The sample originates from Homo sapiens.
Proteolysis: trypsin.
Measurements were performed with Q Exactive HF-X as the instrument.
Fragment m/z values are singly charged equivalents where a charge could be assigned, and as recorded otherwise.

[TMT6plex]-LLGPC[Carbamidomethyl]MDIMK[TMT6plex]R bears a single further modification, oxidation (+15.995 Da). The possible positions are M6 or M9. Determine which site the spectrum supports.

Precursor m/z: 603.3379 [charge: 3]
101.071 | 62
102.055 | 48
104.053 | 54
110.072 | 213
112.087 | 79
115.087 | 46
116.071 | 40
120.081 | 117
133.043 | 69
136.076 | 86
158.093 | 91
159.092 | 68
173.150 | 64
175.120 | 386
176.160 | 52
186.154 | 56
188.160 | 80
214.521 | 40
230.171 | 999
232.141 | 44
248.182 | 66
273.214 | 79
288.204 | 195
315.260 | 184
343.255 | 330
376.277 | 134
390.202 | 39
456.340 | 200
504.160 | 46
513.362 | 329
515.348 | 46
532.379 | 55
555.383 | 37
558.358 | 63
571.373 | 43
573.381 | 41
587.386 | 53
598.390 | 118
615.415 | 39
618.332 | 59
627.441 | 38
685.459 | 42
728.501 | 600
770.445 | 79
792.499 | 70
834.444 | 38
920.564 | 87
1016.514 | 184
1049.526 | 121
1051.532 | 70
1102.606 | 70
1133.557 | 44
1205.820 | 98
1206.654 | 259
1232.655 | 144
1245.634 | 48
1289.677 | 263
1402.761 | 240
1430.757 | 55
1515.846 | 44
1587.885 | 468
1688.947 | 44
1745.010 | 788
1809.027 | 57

The signal assigned to y4 at 792.499 and b7 at 1016.514 is compatible with M9 and not with M6. Modified at M9: [TMT6plex]-LLGPC[Carbamidomethyl]MDIM[Oxidation]K[TMT6plex]R.

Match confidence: 0.99
Fragment annotation: y1 (175.120), y2 (532.379), y4 (792.499), b1 (343.255), b2 (456.340), b3 (513.362), b5 (770.445), b7 (1016.514), y1-NH3 (158.093), y2-NH3 (515.348), y3-CH4SO (615.415), y4-CH4SO (728.501), a1 (315.260), internal PC[Carbamidomethyl]MD (504.160), imm M (104.053), imm R-NH3 (112.087), imm C(cam) (133.043), whole tag (230.171)